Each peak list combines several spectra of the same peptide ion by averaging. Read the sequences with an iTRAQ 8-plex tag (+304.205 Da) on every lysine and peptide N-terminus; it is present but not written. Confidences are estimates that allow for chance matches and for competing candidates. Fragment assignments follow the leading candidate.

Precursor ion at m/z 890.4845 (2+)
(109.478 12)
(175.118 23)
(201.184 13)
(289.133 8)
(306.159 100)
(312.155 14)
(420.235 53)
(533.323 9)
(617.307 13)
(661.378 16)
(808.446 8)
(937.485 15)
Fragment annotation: y1 at 175.118, y2 at 306.159, y5 at 617.307, b1 at 420.235, b2 at 533.323, b3 at 661.378, b4 at 808.446, b5 at 937.485, y2-NH3 at 289.133, internal-PVD at 312.155
Shortlist:
* DLQFELIPVDMR (confidence 0.99)
Mods: only the fixed ones
Calculated monoisotopic mass: 1778.9544 Da
Bonds covered: 8 of 11
Residues the ladder does not order: P8-D10

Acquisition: The sample under study is from Arabidopsis thaliana. The experiment used HCD for fragmentation.